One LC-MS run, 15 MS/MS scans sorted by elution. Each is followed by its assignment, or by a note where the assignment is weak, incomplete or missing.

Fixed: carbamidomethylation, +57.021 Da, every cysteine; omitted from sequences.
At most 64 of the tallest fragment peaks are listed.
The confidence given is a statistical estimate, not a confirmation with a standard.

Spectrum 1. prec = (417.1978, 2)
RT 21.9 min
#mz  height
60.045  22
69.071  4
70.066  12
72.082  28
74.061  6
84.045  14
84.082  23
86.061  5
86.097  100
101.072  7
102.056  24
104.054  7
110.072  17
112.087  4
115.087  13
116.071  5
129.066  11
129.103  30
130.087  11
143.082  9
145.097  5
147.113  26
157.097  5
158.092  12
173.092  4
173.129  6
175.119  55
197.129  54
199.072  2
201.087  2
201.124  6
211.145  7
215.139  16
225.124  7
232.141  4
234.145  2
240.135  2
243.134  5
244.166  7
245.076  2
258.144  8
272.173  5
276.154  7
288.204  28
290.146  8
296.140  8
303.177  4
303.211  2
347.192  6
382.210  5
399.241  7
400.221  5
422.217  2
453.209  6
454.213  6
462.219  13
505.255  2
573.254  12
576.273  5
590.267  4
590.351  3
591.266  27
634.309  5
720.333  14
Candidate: EIEDAEK
Probability correct: 0.60
Competing matches: ELEDAEK - 0.20
I/L variants: identical fragment masses.
Matched peaks for the leading candidate: 86.097 imm. L/I | 129.103 y1-H2O | 591.266 y5 | 147.113 y1 | 102.056 a1 | 84.082 imm. K-NH3 | 215.139 a2 | 84.045 imm. E-H2O | 462.219 y4 | 573.254 y5-H2O | 130.087 y1-NH3 | 258.144 y2-H2O | 296.140 y5++ | 276.154 y2 | 225.124 b2-H2O | 347.192 y3 | 243.134 b2

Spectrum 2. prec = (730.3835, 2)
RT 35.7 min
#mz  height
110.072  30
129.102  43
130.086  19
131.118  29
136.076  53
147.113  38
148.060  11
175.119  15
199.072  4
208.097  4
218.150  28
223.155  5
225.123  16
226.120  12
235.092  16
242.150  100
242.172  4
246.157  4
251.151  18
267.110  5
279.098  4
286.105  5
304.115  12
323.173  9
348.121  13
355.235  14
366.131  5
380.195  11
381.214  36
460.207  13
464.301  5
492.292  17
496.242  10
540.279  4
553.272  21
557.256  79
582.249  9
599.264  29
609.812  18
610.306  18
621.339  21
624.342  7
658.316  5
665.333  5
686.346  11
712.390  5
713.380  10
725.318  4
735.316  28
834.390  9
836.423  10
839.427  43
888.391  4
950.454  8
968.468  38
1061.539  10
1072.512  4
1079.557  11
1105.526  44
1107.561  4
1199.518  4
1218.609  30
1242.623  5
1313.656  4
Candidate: no confident match

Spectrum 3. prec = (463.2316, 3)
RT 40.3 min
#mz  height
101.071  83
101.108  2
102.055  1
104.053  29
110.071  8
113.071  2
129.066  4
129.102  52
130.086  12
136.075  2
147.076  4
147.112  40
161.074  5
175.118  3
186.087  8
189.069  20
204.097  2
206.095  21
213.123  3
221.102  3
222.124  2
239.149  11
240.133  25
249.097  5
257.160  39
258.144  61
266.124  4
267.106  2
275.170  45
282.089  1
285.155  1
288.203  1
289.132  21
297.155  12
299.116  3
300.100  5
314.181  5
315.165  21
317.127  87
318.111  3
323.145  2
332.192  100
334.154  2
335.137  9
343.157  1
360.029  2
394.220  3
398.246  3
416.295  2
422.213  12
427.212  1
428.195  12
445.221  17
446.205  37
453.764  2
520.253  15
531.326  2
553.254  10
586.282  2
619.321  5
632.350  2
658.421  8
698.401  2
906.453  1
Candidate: no confident match

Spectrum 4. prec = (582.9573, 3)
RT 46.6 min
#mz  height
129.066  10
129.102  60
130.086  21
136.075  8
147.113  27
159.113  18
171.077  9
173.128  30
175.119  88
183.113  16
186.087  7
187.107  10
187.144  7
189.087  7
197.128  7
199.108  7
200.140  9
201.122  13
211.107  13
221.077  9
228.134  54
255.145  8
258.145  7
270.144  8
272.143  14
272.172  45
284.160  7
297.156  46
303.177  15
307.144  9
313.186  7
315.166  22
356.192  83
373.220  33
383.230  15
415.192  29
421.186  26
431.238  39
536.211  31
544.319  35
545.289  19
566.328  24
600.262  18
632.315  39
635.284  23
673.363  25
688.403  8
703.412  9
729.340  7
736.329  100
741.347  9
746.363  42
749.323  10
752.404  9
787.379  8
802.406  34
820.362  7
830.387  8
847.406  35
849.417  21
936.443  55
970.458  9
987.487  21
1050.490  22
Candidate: KLM(ox)HSSSLTNSCIPR
Probability correct: 0.95
Matched peaks: 175.119 y1 | 272.172 y2 | 746.363 y6 | 632.315 y5 | 847.406 y7 | 545.289 y4 | 787.379 b7 | 255.145 y2-NH3 | 830.387 y7-NH3 | 729.340 y6-NH3
Likely also present: INSITVDNCK/2 at m/z 582.29, with 147.113 y1 | 228.134 b2 | 307.144 y2 | 315.166 b3 | 421.186 y3 | 536.211 y4 | 635.284 y5 | 736.329 y6 | 849.417 y7 | 936.443 y8 | 1050.490 y9

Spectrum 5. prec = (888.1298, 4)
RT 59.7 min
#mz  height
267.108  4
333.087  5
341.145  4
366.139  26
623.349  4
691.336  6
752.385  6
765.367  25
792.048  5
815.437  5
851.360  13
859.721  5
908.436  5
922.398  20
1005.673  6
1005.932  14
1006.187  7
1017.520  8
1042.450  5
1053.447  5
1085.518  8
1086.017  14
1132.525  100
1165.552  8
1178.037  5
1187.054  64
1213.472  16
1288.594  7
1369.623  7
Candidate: none found

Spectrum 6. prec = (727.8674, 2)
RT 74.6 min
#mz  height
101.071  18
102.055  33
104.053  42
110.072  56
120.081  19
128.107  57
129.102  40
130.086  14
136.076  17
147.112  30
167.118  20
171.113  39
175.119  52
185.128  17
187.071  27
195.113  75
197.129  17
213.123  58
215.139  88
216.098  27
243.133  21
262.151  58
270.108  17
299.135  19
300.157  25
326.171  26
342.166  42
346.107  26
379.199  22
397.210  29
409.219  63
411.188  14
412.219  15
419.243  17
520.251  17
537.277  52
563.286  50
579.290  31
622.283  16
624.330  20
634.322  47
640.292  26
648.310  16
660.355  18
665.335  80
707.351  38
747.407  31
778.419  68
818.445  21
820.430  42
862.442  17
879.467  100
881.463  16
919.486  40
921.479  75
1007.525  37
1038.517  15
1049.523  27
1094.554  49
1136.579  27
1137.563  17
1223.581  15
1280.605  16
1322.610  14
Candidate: unidentified

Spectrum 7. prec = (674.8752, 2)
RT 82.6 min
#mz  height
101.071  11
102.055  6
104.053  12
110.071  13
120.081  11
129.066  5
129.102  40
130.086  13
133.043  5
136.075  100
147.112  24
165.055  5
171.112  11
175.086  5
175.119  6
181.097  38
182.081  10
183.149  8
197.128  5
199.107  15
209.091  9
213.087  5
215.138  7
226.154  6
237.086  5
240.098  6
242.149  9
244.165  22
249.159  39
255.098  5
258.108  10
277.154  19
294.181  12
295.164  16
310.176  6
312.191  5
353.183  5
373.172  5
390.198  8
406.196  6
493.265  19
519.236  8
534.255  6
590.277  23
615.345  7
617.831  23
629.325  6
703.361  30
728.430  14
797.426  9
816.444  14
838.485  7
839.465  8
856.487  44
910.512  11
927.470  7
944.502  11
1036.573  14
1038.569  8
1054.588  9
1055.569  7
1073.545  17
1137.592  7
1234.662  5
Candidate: unknown
A peptide near this m/z would explain some peaks: LYEQILAENEK/2 at m/z 675.35, with 147.112 y1 | 277.154 b2 | 390.198 y3 | 406.196 b3 | 534.255 b4 | 590.277 y5 | 703.361 y6 | 816.444 y7 | 944.502 y8 | 1073.545 y9

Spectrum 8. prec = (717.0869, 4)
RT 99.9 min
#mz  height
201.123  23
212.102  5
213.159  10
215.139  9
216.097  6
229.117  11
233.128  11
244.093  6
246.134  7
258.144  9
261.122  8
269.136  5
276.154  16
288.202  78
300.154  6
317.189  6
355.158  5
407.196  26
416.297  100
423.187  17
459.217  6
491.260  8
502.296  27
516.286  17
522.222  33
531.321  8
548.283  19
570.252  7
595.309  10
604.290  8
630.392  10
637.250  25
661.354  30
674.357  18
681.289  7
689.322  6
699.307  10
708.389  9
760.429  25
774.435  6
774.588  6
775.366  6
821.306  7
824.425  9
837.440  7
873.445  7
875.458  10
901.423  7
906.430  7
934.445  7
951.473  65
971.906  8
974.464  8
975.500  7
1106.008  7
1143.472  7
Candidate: unidentified

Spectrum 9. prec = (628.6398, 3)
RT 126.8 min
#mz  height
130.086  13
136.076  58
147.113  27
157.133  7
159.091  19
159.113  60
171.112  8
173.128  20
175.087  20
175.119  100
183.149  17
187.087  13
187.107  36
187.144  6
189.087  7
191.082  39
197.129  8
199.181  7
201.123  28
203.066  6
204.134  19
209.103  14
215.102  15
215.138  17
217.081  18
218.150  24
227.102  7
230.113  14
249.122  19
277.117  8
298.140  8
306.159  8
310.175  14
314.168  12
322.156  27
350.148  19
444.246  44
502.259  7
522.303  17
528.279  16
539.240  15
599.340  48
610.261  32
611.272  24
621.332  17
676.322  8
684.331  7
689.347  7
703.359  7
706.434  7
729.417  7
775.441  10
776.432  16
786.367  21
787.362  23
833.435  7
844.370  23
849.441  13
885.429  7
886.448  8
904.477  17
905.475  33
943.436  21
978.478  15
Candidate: unidentified

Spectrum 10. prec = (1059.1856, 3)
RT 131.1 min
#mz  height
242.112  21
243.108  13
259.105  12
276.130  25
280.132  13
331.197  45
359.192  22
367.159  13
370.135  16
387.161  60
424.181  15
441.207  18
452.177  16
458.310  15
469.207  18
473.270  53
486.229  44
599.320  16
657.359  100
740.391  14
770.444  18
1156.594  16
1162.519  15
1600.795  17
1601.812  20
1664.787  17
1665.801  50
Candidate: SGNQVSEYISNTFLDKQHEVEIPSPTQK
Probability correct: 0.60
Matched peaks: 657.359 y6 | 387.161 b4 | 473.270 y4 | 486.229 b5 | 359.192 y3-NH3 | 770.444 y7 | 469.207 b5-NH3 | 370.135 b4-NH3 | 1162.519 b11-NH3 | 243.108 int(NQ) | 259.105 b3

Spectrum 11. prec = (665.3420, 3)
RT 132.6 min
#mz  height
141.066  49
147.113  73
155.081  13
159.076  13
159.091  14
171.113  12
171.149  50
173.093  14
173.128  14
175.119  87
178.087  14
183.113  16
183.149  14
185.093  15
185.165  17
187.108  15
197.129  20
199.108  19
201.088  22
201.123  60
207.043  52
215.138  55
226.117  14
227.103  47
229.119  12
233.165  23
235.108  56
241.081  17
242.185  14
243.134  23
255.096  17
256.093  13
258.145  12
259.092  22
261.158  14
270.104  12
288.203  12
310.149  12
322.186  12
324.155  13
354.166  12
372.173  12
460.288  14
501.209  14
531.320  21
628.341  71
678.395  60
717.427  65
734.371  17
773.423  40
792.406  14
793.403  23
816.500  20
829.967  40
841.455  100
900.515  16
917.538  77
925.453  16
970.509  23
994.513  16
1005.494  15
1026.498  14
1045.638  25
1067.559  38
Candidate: unknown

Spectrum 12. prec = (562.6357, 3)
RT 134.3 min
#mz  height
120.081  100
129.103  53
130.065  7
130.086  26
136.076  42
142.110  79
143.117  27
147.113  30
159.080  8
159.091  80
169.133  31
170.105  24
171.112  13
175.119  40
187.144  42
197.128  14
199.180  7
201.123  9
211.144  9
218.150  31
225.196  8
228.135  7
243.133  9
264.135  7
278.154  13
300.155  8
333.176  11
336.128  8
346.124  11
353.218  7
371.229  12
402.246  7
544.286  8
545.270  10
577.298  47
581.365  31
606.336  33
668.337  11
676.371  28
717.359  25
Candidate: KLEPIWNEVGLEMK
Probability correct: 0.90
Matched peaks: 159.091 imm. W | 129.103 y1-H2O | 577.298 y5 | 581.365 b5 | 147.113 y1 | 676.371 y6 | 130.086 y1-NH3 | 278.154 y2 | 371.229 b3 | 300.155 int(GLE) | 353.218 b3-H2O

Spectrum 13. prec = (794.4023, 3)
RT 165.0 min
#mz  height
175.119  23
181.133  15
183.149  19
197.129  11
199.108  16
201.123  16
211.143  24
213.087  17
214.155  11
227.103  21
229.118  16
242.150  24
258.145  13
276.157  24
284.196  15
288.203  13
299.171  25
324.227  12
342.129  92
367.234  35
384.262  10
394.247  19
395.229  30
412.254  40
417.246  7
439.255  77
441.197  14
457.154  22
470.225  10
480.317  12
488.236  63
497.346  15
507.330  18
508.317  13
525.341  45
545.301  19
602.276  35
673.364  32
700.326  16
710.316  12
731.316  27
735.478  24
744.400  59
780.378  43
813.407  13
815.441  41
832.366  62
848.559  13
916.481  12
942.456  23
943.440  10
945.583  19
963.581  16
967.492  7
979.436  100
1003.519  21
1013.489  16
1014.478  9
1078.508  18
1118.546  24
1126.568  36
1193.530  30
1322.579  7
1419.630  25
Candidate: no confident match

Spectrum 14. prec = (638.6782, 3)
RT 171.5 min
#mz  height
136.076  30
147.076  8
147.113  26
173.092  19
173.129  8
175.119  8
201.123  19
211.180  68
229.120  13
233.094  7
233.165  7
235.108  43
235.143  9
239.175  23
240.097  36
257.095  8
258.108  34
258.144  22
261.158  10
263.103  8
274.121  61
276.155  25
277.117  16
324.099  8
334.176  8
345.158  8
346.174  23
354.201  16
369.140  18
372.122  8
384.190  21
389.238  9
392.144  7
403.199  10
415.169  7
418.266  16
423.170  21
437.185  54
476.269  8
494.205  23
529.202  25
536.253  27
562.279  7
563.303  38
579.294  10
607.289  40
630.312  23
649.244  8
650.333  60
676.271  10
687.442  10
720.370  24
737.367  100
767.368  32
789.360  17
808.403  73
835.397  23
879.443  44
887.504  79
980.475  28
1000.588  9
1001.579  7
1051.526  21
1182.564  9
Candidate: unidentified
A peptide near this m/z would explain some peaks: LCYVALDFEQEMATAASSSSLEK/4 at m/z 638.30, with 147.113 y1 | 274.121 b2 | 276.155 y2 | 389.238 y3 | 437.185 b3 | 476.269 y4 | 536.253 b4 | 563.303 y5 | 607.289 b5 | 650.333 y6 | 720.370 b6 | 737.367 y7 | 808.403 y8 | 835.397 b7 | 879.443 y9 | 1051.526 y11 | 1182.564 y12

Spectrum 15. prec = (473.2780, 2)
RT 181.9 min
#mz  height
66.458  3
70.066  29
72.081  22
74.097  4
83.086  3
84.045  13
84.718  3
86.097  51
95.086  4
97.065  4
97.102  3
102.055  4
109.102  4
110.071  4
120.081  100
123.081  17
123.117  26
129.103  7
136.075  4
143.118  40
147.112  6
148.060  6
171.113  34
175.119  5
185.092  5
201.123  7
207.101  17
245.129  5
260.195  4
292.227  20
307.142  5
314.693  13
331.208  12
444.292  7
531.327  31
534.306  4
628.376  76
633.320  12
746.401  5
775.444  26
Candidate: unknown

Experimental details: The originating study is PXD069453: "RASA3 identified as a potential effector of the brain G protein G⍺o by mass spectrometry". The origin of the sample is Mus musculus. Conditions of this sample: material: whole brain lysate immunoprecipitate; treatment: control IgG IP; extract: gel plug in-gel tryptic digest. Digestion of the proteins employed trypsin. MS used: Q Exactive Plus.